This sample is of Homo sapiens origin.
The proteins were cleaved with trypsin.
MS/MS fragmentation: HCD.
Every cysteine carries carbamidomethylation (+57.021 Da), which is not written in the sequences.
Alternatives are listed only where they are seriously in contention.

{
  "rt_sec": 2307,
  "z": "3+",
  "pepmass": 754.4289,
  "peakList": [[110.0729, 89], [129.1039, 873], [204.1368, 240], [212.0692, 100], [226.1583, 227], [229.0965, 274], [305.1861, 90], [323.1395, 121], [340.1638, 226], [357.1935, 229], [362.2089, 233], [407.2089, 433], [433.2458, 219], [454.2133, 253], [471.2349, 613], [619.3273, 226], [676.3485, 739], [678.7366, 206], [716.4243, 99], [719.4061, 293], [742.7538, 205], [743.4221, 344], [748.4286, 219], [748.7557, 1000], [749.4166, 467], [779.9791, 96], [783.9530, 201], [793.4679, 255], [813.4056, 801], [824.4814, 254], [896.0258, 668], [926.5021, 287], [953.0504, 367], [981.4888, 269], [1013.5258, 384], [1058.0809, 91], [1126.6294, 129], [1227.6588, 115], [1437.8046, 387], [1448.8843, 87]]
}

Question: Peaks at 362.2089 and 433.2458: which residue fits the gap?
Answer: The separation is 71.0369, consistent with alanine (A) at residue mass 71.0371.

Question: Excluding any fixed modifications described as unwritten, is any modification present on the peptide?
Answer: No.

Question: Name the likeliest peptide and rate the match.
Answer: NNKNPKKPLTLSLHGWAGTGK [99%]

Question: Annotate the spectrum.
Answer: 110.07 is H immonium, 129.10 is y1-H2O+, 204.14 is y2+, 212.07 is b2-NH3+, 226.16 is int PK, 229.10 is b2+, 305.19 is y3+, 340.16 is b3-NH3+, 357.19 is b3+, 362.21 is y4+, 407.21 is y8++, 433.25 is y5+, 454.21 is b4-NH3+, 471.23 is b4+, 619.33 is y6+, 676.35 is y7+, 716.42 is b13-NH3++, 719.41 is y14++, 748.43 is precursor-H2O+++, 748.76 is precursor-NH3+++, 793.47 is b14++, 813.41 is y8+, 824.48 is b7+, 896.03 is y17++, 926.50 is y9+, 953.05 is y18++, 1013.53 is y10+, 1058.08 is b20++, 1126.63 is y11+, 1227.66 is y12+, 1437.80 is y14+, 1448.88 is b13+